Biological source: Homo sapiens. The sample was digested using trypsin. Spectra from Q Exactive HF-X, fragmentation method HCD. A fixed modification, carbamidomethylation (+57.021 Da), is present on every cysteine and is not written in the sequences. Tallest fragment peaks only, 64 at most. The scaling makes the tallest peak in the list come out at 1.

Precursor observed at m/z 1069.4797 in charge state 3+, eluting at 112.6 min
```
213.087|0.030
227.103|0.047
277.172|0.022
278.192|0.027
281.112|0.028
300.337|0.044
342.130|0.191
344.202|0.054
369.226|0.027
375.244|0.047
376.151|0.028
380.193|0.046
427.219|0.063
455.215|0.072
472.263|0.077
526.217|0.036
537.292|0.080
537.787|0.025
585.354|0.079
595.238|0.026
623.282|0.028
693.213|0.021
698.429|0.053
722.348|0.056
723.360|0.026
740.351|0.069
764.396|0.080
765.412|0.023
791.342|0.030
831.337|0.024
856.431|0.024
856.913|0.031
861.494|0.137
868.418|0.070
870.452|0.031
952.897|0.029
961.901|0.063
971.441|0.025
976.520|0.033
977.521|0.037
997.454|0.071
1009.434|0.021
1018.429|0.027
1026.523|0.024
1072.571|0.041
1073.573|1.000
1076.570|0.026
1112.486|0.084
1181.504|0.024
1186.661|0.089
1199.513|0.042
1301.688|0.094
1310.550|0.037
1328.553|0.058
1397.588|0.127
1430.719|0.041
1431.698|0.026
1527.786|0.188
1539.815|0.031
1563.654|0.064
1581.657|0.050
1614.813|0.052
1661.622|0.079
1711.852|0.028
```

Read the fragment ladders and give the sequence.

Given a precursor m/z of 1069.4797 and a charge of 3+, the neutral mass equals 3205.417 Da.

Beginning at water plus a proton (19.018), read the y ions from the C-terminus:
y ion 344.202: +325.184 = an unread stretch
y ion 472.263: +128.061 = Q
y ion 585.354: +113.091 = L/I
y ion 698.429: +113.075 = L/I
y ion 861.494: +163.065 = Y
y ion 976.520: +115.026 = D
y ion 1073.573: +97.053 = P
y ion 1186.661: +113.088 = L/I
y ion 1301.688: +115.027 = D
y ion 1430.719: +129.031 = E
y ion 1527.786: +97.067 = P
y ion 1614.813: +87.027 = S
y ion 1711.852: +97.039 = P
Spacing between the final y ion and MH+: 1494.57 = an unread stretch

Starting from a proton (1.007), the b series reads from the N-terminus:
b ion 380.193: +379.186 = an unread stretch
b ion 740.351: +360.158 = an unread stretch
b ion 868.418: +128.067 = Q
b ion 997.454: +129.036 = E
b ion 1112.486: +115.032 = D
b ion 1199.513: +87.027 = S
b ion 1328.553: +129.040 = E

b 1328.553 plus y 1711.852 differs from the neutral mass plus two protons by 167.03 = S(+79.97)

So far the sequence reads <gap 379.186><gap 360.158>QEDSES[Phospho]PSPEDLPDYLLQ<gap 325.184>, with masses in place of the unread parts. Mass does not tell L from I, so L stands for either.

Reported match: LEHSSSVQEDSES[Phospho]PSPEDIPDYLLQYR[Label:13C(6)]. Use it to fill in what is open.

LEH accounts for the 379.186 gap (calc. 379.186).
SSSV accounts for the 360.158 gap (calc. 360.164).
YR[Label:13C(6)] accounts for the 325.184 gap (calc. 325.185).
Calculated mass 3205.407 Da; observed 3205.417 Da.

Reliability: 95%
Marked peaks: 213.087 is int PD; 227.103 is int PE; 342.130 is int PED; 344.202 is y2; 376.151 is int PDY; 380.193 is b3; 455.215 is int PEDI; 472.263 is y3; 526.217 is int PSPED; 537.292 is y8(2+); 585.354 is y4; 623.282 is b6-H2O; 698.429 is y5; 722.348 is b7-H2O; 740.351 is b7; 764.396 is y12(2+); 791.342 is b15-H3PO4(2+); 831.337 is b15-H2O(2+); 856.431 is y14(2+); 861.494 is y6; 868.418 is b8; 961.901 is b18-H3PO4(2+); 976.520 is y7; 977.521 is y7+i; 997.454 is b9; 1018.429 is b19-H3PO4(2+); 1073.573 is y8; 1112.486 is b10; 1181.504 is b11-H2O; 1186.661 is y9; 1199.513 is b11; 1301.688 is y10; 1310.550 is b12-H2O; 1328.553 is b12; 1397.588 is b13-H3PO4; 1430.719 is y11; 1527.786 is y12; 1581.657 is b15-H3PO4; 1614.813 is y13; 1661.622 is b15-H2O; 1711.852 is y14